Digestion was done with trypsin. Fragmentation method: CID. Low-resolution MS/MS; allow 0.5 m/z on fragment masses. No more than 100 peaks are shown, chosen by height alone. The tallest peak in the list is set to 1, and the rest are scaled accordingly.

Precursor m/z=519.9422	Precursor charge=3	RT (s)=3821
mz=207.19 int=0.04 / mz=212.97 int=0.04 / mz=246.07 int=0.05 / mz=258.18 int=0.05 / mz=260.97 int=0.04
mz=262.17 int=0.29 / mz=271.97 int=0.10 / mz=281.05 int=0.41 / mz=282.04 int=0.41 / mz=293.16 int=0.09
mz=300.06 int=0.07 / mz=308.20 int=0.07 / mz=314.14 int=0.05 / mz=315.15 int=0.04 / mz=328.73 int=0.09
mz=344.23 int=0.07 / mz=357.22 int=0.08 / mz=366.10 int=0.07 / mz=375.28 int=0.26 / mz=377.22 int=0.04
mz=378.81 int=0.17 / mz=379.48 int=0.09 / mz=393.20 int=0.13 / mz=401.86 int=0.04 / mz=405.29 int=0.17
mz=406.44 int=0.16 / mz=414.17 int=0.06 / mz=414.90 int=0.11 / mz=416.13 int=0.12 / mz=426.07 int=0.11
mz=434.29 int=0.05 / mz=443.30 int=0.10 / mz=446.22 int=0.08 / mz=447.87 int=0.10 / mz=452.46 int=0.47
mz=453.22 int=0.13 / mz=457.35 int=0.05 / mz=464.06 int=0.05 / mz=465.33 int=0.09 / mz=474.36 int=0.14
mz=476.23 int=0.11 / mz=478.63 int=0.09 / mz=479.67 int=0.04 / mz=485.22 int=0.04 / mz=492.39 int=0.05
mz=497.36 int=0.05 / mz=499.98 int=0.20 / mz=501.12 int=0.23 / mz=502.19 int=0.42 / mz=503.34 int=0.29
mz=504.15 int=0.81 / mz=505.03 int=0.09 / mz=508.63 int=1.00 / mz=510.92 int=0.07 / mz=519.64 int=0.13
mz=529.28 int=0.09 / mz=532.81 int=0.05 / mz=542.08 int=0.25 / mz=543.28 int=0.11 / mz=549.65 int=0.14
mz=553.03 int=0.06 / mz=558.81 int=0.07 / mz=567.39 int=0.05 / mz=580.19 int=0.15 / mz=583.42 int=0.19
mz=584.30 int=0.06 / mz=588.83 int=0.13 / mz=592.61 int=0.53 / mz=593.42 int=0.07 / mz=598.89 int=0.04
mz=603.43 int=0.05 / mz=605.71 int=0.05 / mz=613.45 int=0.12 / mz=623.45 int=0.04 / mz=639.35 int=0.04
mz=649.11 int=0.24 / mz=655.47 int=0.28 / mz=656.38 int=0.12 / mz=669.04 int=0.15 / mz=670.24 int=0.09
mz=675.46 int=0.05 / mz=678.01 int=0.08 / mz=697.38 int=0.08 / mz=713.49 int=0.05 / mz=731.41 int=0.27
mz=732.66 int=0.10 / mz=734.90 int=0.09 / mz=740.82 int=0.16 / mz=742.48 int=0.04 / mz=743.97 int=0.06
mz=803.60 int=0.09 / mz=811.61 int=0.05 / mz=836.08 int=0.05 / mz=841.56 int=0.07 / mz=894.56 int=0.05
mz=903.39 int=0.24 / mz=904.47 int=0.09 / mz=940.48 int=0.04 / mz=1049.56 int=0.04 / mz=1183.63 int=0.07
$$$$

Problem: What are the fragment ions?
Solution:
262.17: y2
375.28: y3
474.36: y4
731.41: y6
401.86: y7²⁺
903.39: y8
452.46: y8²⁺
508.63: y9²⁺
743.97: y13²⁺
443.30: b4
542.08: b5
655.47: b6
378.81: b7²⁺
478.63: b9²⁺
1183.63: b11
592.61: b11²⁺
649.11: b12²⁺
457.35: y4-NH3
713.49: y6-H2O
405.29: b8-H2O²⁺
583.42: b11-H2O²⁺
697.38: b13-H2O²⁺
656.38: b6 M+1
904.47: y8 M+1

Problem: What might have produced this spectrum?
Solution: ANEQVLTAEQVIDK - confident

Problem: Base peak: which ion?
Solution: The peak at m/z 508.63 is assigned to y9²⁺, which represents the last 9 residues (LTAEQVIDK), charge 2+.

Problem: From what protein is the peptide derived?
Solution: GTP pyrophosphokinase (relA, O54408), residues 2 to 15.